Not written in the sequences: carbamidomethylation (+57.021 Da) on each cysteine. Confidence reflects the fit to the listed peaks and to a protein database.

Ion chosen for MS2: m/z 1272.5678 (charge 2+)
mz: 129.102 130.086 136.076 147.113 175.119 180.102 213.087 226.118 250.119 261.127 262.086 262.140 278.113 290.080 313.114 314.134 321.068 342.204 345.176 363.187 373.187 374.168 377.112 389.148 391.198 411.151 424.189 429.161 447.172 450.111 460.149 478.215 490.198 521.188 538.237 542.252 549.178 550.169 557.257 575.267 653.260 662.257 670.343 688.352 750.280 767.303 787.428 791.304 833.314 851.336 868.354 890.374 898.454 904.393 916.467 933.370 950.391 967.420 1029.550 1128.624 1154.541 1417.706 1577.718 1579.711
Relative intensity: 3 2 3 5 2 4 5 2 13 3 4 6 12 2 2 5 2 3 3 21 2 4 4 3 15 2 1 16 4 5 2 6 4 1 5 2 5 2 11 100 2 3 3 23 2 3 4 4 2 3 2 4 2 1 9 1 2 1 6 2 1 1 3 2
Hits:
  NYLM[+15.9949]NDTVCCEVIEVIPDTDK: 99%
Bonds covered: 16 of 20
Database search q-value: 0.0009
Precursor neutral mass: 2543.121 Da
Order taken from the database: N1-Y2, N5-D6, C9-E11
Matched peaks: y1-H2O+ (129.102) | y1-NH3+ (130.086) | immonium Y (136.076) | y1+ (147.113) | int PD (213.087) | a2+ (250.119) | int LM[+15.9949] (261.127) | int M[+15.9949]N (262.086) | y2+ (262.140) | b2+ (278.113) | int CE (290.080) | int PDT (314.134) | int CC (321.068) | int EVI (342.204) | y3-H2O+ (345.176) | y3+ (363.187) | b3-H2O+ (373.187) | b3-NH3+ (374.168) | int M[+15.9949]ND (377.112) | int CEV (389.148) | b3+ (391.198) | int YLM[+15.9949] (424.189) | int PDTD (429.161) | int CCE (450.111) | y4+ (478.215) | int LM[+15.9949]ND (490.198) | int TVCC (521.188) | b4+ (538.237) | int VCCE (549.178) | y5-H2O+ (557.257) | y5+ (575.267) | y6-H2O+ (670.343) | y6+ (688.352) | b6-NH3+ (750.280) | b6+ (767.303) | y7+ (787.428) | b7+ (868.354) | y8-H2O+ (898.454) | y8+ (916.467) | b8-NH3+ (950.391) | b8+ (967.420) | y9+ (1029.550) | y10+ (1128.624) | y13+ (1577.718)

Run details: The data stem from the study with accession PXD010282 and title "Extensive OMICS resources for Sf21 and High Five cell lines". Organisms in this study: Spodoptera frugiperda and Trichoplusia ni. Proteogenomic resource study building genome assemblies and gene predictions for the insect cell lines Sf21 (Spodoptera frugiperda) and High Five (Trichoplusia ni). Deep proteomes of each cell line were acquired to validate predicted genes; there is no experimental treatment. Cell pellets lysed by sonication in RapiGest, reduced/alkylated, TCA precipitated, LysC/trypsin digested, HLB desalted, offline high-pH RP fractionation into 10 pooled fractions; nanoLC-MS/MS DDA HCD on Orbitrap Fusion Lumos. Experimental condition: strain: Sf21; material: cells; extract: tryptic peptides, high pH reversed-phase prefractionated; method: MaxQuant Andromeda peak list, HCD FTMS. Protease: trypsin. Processing: isotope clusters collapsed and converted to charge 1; other peaks left as measured.